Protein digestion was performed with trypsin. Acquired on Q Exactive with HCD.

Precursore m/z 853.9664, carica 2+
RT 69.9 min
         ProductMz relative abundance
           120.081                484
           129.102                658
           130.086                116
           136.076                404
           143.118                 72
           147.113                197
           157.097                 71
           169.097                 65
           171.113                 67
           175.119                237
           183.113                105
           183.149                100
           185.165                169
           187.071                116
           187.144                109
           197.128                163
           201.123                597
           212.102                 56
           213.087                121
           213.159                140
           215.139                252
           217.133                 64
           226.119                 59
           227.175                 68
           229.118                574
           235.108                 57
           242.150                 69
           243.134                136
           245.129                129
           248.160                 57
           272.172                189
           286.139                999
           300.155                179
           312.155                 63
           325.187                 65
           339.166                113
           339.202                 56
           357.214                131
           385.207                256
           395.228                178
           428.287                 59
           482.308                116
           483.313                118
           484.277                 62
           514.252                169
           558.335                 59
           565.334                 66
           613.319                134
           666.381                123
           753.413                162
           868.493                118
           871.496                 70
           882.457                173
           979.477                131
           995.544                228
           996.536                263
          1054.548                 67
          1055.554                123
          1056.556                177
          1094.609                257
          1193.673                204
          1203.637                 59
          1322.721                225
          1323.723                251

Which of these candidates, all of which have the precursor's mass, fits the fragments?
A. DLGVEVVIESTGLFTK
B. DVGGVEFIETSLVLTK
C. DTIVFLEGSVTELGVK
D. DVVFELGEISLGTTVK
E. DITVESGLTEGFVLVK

Answer: A

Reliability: 0.99
Fragment assignments:
ion	m/z
immonium F	120.081
y(1)-18	129.102
y(1)-17	130.086
int(LG-28)	143.118
y(1)	147.113
int(GV)	157.097
int(LG)	171.113
int(VI-28)	185.165
a(2)	201.123
int(VI)	213.159
int(IE-28)	215.139
b(2)	229.118
int(IE)	243.134
y(2)	248.160
b(3)	286.139
a(4)	357.214
b(4)	385.207
y(3)	395.228
b(5)	514.252
y(5)	565.334
b(6)	613.319
y(6)	666.381
y(7)	753.413
y(8)	882.457
y(9)	995.544
y(10)	1094.609
y(11)	1193.673
y(12)	1322.721
y(12) isotope	1323.723